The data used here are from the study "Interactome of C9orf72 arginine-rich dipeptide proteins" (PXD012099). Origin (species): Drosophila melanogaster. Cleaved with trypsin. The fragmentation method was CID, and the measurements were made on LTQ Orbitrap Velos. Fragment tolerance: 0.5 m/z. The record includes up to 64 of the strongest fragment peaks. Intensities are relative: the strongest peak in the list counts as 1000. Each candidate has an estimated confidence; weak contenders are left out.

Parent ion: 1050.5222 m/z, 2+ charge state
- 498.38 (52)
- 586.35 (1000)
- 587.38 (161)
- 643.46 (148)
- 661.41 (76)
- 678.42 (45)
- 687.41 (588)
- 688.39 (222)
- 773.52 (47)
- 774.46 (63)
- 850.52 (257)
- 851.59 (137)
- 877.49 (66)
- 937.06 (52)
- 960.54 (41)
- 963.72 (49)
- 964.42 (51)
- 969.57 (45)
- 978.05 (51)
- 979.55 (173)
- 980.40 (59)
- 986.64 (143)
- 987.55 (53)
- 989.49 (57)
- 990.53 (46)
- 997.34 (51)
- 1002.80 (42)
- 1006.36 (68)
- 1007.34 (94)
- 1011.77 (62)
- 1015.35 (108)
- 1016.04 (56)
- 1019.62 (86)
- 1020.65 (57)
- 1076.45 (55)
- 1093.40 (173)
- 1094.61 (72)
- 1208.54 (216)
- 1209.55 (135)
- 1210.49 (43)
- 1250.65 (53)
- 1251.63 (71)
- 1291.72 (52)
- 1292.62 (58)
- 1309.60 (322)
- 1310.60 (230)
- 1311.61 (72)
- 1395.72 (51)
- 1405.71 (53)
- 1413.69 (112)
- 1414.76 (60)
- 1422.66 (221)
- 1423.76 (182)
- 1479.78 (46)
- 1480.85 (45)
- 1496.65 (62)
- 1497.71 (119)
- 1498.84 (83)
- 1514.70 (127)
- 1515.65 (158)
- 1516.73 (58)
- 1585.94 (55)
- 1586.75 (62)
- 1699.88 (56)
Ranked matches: {"SSILNYLTDNEYTPNSLR": "highly likely"}
Precursor error: +6.1 ppm; Intensity explained: 72%; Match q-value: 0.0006; Precursor neutral mass: 2099.030 Da
Peaks accounted for:
586.35,y5
687.41,y6
1309.60,y11
850.52,y7 or y14++
1310.60,y11 M+1
688.39,y6 M+1
1422.66,y12
1208.54,y10
1423.76,y12 M+1
979.55,y8
1093.40,y9
587.38,y5 M+1
1209.55,y10 M+1
1514.70,b13
1497.71,b13-NH3
1413.69,b12
1007.34,y17++ or b9
1498.84,b13-NH3 M+1
661.41,b6-NH3
774.46,b7-NH3
1496.65,b13-H2O
1414.76,b12 M+1
980.40,y8 M+1
1292.62,y11-NH3
989.49,b9-H2O
1699.88,y14
1076.45,y9-NH3
1405.71,y12-NH3
1250.65,b11
1291.72,y11-H2O
498.38,b5-NH3
1395.72,b12-H2O
773.52,b7-H2O
678.42,b6